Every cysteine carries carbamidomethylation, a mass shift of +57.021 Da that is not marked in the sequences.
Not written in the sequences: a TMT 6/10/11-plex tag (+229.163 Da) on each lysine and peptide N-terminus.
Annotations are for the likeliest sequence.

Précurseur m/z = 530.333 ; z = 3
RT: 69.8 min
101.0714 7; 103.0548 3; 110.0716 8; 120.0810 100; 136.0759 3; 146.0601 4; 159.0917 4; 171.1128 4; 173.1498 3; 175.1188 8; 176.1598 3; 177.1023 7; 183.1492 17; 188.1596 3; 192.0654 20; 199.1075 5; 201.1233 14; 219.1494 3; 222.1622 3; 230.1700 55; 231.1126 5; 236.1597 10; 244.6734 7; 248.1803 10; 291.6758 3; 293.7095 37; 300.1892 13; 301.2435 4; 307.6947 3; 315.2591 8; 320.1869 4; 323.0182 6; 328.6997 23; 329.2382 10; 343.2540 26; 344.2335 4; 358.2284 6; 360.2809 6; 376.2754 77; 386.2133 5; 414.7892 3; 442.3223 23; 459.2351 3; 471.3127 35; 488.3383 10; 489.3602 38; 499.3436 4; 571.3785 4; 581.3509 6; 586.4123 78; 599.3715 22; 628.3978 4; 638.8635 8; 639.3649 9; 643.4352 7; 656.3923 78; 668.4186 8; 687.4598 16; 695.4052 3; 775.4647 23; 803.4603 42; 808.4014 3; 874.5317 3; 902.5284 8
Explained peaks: 101.0714 = Imm-Q | 120.0810 = Imm-F | 171.1128 = int. TP-CO | 199.1075 = int. TP | 201.1233 = int. VT | 230.1700 = whole tag | 293.7095 = y3++ | 315.2591 = a1 | 343.2540 = b1 | 344.2335 = y4++ | 376.2754 = y1 | 471.3127 = b2 | 489.3602 = y2 | 571.3785 = a3 | 586.4123 = y3 | 599.3715 = b3 | 628.3978 = a4 | 639.3649 = b4-NH3 | 656.3923 = b4 | 687.4598 = y4 | 775.4647 = a5 | 803.4603 = b5 | 874.5317 = a6 | 902.5284 = b6
Peptide: LQQGFVTPLK
Certainty: high
Modifications: only the fixed ones
Bonds covered: 9 of 9
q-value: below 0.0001
Protein match: Targeting protein for Xklp2 (Tpx2, A2APB8)
Location: 66-75
Species: Mus musculus
Neutral mass: 1587.977 Da
Stretches of unproven order: none

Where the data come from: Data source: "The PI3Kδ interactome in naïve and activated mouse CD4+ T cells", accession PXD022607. The sample is from Mus musculus. Sample conditions: material: CD4+ T cell blasts; extract: streptavidin affinity purification; mixed: p110δ-AviTag vs control pull-down, unstimulated vs TCR-stimulated. The sample was digested using trypsin. Measured on Q Exactive Plus (HCD).